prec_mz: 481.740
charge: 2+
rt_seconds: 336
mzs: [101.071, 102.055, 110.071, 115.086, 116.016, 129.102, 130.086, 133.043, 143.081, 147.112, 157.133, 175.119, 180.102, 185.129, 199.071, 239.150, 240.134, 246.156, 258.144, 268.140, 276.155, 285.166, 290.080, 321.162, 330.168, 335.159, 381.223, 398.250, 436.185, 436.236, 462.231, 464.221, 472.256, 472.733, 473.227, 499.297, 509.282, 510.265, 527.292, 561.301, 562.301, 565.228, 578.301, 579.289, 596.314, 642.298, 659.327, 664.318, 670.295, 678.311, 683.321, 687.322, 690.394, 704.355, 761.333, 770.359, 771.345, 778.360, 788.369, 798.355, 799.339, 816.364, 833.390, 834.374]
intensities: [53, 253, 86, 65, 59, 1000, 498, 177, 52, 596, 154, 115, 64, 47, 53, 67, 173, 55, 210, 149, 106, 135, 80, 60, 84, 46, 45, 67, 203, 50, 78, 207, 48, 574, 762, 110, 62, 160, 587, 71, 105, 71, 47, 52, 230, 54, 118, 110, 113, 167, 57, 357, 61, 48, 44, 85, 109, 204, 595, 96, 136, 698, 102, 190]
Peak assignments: y1 147.11, y2 276.16, y3 436.19, y4 565.23, y5 678.31, b2 285.17, b3 398.25, b4 527.29, b5 687.32, b6 816.36, y1-H2O 129.10, y1-NH3 130.09, y2-H2O 258.14, b2-NH3 268.14, b3-NH3 381.22, b4-H2O 509.28, b4-NH3 510.27, b5-NH3 670.30, b5-H2O^2 335.16, b6-H2O 798.36, b6-NH3 799.34, a1 101.07, a4 499.30, a5 659.33, a6 788.37, parent-H2O^2 472.73, parent-NH3^2 473.23, internal EC[Carbamidomethyl] 290.08, immonium E 102.06, immonium C(cam) 133.04
Proposed sequence: QRLEC[Carbamidomethyl]EK
Certainty: 0.99
Calculated monoisotopic mass: 961.4651 Da | Protein match: Desmoplakin (DSP, P15924) | Neutral mass: 961.465 Da | Order not shown by the fragments: Q1-R2

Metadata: Biological source: Homo sapiens. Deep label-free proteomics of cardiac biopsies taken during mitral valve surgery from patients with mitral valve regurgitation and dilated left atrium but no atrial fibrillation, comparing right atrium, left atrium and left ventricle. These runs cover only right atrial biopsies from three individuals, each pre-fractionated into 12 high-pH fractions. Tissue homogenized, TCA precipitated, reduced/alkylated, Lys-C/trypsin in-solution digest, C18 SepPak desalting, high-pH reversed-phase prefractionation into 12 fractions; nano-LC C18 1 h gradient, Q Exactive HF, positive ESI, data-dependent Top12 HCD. Recorded for this sample: material: right atrium biopsy; clinical group: mitral valve regurgitation; fraction: 3. Protease used: trypsin. Precursors were fragmented using HCD.